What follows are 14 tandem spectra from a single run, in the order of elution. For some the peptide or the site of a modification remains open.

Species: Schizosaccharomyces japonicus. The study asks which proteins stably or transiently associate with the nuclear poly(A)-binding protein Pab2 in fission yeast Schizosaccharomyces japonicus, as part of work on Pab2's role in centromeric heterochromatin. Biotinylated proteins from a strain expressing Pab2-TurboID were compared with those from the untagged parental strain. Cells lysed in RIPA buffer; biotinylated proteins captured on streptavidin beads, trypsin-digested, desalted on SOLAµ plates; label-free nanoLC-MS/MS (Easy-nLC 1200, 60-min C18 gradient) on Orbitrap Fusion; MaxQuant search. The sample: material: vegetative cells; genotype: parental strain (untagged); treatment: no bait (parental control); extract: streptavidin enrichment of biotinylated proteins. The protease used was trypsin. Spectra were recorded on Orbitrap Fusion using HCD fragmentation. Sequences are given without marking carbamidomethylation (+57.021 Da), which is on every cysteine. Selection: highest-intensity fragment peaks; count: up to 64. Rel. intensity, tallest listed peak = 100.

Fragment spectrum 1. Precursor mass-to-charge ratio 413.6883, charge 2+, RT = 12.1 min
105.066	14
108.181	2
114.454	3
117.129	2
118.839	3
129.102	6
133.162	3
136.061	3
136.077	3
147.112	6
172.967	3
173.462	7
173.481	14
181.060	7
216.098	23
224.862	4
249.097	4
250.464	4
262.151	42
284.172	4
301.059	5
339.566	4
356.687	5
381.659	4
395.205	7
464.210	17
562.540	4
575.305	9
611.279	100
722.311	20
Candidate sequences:
1. SQFSDSR	possible, 40%
Peak annotations:
216.098: b2
262.151: y2
464.210: y4
611.279: y5
722.311: y6-NH3

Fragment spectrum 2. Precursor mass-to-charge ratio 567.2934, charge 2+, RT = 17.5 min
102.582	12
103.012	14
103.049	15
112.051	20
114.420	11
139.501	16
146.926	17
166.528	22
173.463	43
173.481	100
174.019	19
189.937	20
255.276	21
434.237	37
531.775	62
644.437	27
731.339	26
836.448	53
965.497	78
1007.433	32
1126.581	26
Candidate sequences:
1. APESTTLSTAR	probable, 90%
PTMs: none
Calculated mass: 1132.5724 Da
Backbone bonds with an ion: 4 of 10
Peak annotations:
434.237: y4
531.775: y10(2+)
836.448: y8
965.497: y9

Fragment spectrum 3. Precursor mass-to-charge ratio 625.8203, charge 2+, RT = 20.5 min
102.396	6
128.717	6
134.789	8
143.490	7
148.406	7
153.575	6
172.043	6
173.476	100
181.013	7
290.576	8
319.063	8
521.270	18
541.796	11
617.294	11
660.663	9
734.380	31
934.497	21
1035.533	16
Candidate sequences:
1. TNTSINVSTASR	probable, 90%
PTMs: none
Calculated mass: 1249.6262 Da
Backbone bonds with an ion: 4 of 11
Peak annotations:
521.270: y5
734.380: y7
934.497: y9
1035.533: y10

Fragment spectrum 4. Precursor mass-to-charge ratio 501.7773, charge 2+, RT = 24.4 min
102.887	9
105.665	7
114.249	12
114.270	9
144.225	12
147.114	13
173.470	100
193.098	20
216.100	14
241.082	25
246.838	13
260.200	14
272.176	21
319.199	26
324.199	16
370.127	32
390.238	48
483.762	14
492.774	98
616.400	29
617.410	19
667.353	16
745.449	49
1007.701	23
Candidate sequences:
1. QEELLATAK	probable, 90%
PTMs: none
Calculated mass: 1001.5393 Da
Backbone bonds with an ion: 5 of 8
Peak annotations:
147.114: y1
241.082: b2-NH3
319.199: y3
370.127: b3-NH3
390.238: y4
492.774: precursor-H2O(2+)
616.400: y6
745.449: y7

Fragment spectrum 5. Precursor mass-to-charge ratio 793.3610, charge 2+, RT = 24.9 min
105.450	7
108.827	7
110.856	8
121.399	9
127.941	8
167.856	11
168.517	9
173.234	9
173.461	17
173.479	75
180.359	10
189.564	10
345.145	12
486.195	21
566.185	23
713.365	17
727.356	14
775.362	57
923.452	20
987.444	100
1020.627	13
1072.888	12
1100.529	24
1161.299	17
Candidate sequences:
1. DGNQALPDPM[Oxidation]TGPEK	possible, 60%
Peak annotations:
486.195: b5
775.362: y7
923.452: y9-CH4SO
987.444: y9
1100.529: y10

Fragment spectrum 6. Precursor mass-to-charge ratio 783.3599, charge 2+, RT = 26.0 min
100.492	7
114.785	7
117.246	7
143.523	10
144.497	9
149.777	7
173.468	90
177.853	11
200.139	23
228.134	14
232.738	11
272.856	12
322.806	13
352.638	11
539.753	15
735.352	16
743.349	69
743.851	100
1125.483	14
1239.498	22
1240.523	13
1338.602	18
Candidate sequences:
1. NIVDCTGAGDVETSK	possible, 60%
Peak annotations:
200.139: a2
228.134: b2
735.352: y7
1239.498: y12
1338.602: y13

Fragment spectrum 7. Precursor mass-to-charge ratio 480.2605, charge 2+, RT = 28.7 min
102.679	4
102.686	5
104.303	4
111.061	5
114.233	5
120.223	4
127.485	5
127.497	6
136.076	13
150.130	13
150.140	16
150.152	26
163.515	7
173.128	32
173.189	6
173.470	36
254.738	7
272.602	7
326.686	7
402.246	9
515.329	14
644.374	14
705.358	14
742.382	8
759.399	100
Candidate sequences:
1. TVDEILNR	probable, 85%
PTMs: none
Calculated mass: 958.5084 Da
Backbone bonds with an ion: 4 of 7
Peak annotations:
173.128: a2
402.246: y3
515.329: y4
644.374: y5
742.382: y6-NH3
759.399: y6

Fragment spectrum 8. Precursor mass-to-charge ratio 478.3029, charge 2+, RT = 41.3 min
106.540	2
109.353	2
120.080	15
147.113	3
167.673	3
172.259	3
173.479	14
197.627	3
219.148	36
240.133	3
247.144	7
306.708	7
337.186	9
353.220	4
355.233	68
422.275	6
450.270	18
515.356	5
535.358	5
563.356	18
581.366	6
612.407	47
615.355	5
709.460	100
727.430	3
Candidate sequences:
1. FVPPAAILK	likely, 80%
Peak annotations:
120.080: imm F
147.113: y1
219.148: a2
240.133: internal PAA
247.144: b2
306.708: y6(2+)
337.186: internal PPAA
353.220: internal PAAI
355.233: y7(2+)
450.270: internal PPAAI
515.356: y5
563.356: internal PPAAIL
612.407: y6
709.460: y7

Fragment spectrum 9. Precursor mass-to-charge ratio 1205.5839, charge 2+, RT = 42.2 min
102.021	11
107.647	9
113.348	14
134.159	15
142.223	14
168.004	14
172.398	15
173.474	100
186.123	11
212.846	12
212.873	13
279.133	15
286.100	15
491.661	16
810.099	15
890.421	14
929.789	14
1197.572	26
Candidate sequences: no confident match

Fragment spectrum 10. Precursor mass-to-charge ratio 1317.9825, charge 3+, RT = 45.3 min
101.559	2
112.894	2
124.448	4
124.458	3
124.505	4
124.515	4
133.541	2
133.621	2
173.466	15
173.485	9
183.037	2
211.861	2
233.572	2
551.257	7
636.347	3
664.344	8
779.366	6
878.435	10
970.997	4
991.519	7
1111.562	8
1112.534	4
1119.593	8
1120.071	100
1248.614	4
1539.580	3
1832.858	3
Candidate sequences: unknown

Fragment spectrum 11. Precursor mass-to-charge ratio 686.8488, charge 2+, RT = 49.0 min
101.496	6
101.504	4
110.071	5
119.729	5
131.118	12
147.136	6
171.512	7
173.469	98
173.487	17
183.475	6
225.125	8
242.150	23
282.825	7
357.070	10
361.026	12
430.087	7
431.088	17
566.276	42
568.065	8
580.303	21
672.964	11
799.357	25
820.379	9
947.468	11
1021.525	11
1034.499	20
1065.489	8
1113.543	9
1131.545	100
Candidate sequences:
1. LQPSGEWEIWK	probable, 90%
PTMs: none
Calculated mass: 1371.6823 Da
Backbone bonds with an ion: 3 of 10
Peak annotations:
225.125: b2-NH3
242.150: b2
566.276: y9(2+)
947.468: y7
1034.499: y8
1113.543: y9-H2O
1131.545: y9

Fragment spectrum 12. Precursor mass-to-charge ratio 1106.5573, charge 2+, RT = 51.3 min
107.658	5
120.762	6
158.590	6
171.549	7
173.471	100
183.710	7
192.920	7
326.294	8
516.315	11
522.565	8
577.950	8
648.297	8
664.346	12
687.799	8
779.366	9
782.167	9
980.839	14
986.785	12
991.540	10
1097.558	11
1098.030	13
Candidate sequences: not identified

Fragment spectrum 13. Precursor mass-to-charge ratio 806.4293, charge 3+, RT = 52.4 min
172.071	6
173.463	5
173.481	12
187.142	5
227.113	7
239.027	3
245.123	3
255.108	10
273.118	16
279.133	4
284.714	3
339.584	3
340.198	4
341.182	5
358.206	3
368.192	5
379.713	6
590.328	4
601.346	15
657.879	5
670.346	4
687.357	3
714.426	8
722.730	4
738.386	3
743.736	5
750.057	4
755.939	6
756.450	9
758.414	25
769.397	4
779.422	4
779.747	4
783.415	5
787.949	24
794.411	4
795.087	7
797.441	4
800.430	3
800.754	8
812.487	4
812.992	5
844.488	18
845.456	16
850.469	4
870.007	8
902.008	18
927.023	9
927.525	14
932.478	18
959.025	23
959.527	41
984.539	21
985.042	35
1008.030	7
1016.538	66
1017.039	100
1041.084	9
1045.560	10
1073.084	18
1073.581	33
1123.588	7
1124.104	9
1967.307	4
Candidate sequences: none found

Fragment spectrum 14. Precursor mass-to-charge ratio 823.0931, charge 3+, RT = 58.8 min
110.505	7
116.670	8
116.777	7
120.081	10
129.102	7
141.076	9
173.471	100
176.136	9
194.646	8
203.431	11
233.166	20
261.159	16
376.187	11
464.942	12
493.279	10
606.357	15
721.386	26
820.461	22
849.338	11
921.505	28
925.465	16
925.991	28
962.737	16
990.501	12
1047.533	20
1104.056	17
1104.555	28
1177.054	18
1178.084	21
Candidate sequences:
1. IFDLESQEKVDELTVDFVGVGK	probable, 90%
PTMs: none
Calculated mass: 2466.2530 Da
Backbone bonds with an ion: 7 of 21
Peak annotations:
120.081: imm F
129.102: y1-H2O
233.166: a2
261.159: b2
376.187: b3
606.357: y6
721.386: y7
820.461: y8
921.505: y9
925.465: y17(2+)
1104.056: y20(2+)
1104.555: y20(2+) isotope